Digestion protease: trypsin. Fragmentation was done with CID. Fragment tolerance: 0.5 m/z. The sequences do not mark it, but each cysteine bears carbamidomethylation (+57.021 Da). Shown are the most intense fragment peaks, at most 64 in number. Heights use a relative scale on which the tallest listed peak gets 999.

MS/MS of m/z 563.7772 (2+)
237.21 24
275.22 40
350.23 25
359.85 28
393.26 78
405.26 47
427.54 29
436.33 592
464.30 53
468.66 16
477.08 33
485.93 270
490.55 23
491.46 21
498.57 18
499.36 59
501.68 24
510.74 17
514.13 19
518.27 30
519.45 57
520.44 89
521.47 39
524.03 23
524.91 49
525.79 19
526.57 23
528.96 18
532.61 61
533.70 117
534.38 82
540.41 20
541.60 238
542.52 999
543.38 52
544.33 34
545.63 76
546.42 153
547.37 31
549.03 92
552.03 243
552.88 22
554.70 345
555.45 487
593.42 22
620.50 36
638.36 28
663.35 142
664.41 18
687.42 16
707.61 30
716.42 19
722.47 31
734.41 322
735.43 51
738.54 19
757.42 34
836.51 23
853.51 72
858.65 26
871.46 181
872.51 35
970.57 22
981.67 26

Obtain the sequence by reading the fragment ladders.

The uncharged mass of the precursor at m/z 563.7772 (2+) is 1125.540 Da.

y ions, from the C-terminus, starting at water plus a proton (19.018):
y(n) 405.26: +386.24 = a stretch that the mass alone does not identify
y(n) 534.38: +129.12 = E
y(n) 663.35: +128.97 = E
y(n) 734.41: +71.06 = A
y(n) 871.46: +137.05 = H
y(n) 970.57: +99.11 = V
How far from the last y ion to MH+? 155.98 = a gap that fits R, or G + V (order open)

In the b series, reading runs from the N-terminus and begins at a proton (1.007):
b(n) 393.26: +392.25 = a stretch that the mass alone does not identify
b(n) 464.30: +71.04 = A
b(n) 593.42: +129.12 = E
b(n) 722.47: +129.05 = E
b(n) 836.51: +114.04 = N
MH+ - H2O - last b ion: 272.03 = a stretch that the mass alone does not identify

Sequence with mass gaps: (155.98 Da)VHAEEN(272.03 Da).

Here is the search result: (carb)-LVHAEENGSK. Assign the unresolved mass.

The gap of 155.98 is (carb)-L, calculated 156.090.
The gap of 272.03 is GSK, calculated 272.148.
Its calculated mass is 1125.541 Da, and the precursor gives 1125.540.

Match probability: 85%
Fragment matches: 393.26 -> b3+; 405.26 -> y4+; 436.33 -> y8++ or a4+; 464.30 -> b4+; 485.93 -> y9++; 534.38 -> y5+; 554.70 -> parent-H2O++; 593.42 -> b5+; 663.35 -> y6+; 664.41 -> y6+ isotope; 716.42 -> y7-H2O+; 722.47 -> b6+; 734.41 -> y7+; 735.43 -> y7+ isotope; 836.51 -> b7+; 853.51 -> y8-H2O+; 871.46 -> y8+; 872.51 -> y8+ isotope; 970.57 -> y9+